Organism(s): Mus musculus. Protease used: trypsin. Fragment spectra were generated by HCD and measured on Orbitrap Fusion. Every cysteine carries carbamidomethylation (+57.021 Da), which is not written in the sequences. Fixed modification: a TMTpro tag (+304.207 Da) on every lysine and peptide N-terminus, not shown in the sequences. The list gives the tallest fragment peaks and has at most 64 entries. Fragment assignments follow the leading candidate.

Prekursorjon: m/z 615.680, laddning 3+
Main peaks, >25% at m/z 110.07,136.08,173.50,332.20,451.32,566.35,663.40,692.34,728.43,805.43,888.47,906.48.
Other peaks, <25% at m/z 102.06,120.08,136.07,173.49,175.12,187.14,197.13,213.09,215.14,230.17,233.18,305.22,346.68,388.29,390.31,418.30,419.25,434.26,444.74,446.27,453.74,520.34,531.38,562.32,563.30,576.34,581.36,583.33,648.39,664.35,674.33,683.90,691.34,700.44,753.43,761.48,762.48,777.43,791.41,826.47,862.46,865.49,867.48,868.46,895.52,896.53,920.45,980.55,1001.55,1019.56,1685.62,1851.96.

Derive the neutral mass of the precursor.
1844.018 Da, obtained as 3 × (m/z − 1.00728).

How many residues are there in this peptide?
10 residues long.

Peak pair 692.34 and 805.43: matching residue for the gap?
The gap amounts to 113.09; the matching residue is leucine or isoleucine (L/I) at residue mass 113.08.

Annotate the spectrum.
451.32,y1
566.35,y2
663.40,y3
332.20,y3++
826.47,y4
434.26,b1
563.30,b2
692.34,b3
805.43,b4
906.48,b5
1019.56,b6
674.33,b3-H2O
888.47,b5-H2O
1001.55,b6-H2O
664.35,a3
777.43,a4
187.14,internal IT-CO
197.13,internal IT-H2O
213.09,internal PD
215.14,internal IT
102.06,immonium E
136.08,immonium Y
305.22,cleaved tag

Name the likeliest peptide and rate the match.
EEEITLYPDK
Match probability: 0.99
Could also be: none

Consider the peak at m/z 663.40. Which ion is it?
The signal at m/z 663.40 is annotated y3: the last 3 residues (PDK), charge 1+.

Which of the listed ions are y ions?
y1, y2, y3 and y4.

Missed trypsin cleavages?
Missed cleavages: none.

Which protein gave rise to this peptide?
Ubiquitin carboxyl-terminal hydrolase 7 (Usp7, Q6A4J8), residues 906 to 915.